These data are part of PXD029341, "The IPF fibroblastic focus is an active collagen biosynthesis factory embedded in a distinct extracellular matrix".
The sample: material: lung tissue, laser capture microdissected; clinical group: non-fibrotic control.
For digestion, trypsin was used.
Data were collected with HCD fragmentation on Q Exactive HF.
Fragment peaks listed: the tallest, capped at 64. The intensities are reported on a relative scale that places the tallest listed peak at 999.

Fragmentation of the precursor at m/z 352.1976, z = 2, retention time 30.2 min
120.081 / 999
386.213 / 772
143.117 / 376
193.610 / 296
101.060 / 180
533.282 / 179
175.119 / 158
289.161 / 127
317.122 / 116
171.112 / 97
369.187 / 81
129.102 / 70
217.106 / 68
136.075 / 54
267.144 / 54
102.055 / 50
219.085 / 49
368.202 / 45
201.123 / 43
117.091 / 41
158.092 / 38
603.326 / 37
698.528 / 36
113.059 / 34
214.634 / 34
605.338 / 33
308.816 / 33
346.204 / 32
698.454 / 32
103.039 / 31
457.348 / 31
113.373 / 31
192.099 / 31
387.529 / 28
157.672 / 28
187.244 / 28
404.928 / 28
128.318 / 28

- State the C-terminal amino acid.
  Residue: arginine (R).

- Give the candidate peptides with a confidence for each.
  GLFPGGR
Estimated confidence: 90%
Also possible: n/a

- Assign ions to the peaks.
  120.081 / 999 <imm F>
386.213 / 772 <y4>
143.117 / 376 <a2>
193.610 / 296 <y4++>
101.060 / 180 <n/a>
533.282 / 179 <y5>
175.119 / 158 <y1>
289.161 / 127 <y3>
317.122 / 116 <n/a>
171.112 / 97 <b2>
369.187 / 81 <y4-NH3>
129.102 / 70 <n/a>
217.106 / 68 <n/a>
136.075 / 54 <n/a>
267.144 / 54 <y5++>
102.055 / 50 <n/a>
219.085 / 49 <n/a>
368.202 / 45 <y4-H2O>
201.123 / 43 <n/a>
117.091 / 41 <n/a>
158.092 / 38 <y1-NH3>
603.326 / 37 <n/a>
698.528 / 36 <n/a>
113.059 / 34 <n/a>
214.634 / 34 <n/a>
605.338 / 33 <n/a>
308.816 / 33 <n/a>
346.204 / 32 <n/a>
698.454 / 32 <n/a>
103.039 / 31 <n/a>
457.348 / 31 <n/a>
113.373 / 31 <n/a>
192.099 / 31 <n/a>
387.529 / 28 <n/a>
157.672 / 28 <n/a>
187.244 / 28 <n/a>
404.928 / 28 <n/a>
128.318 / 28 <n/a>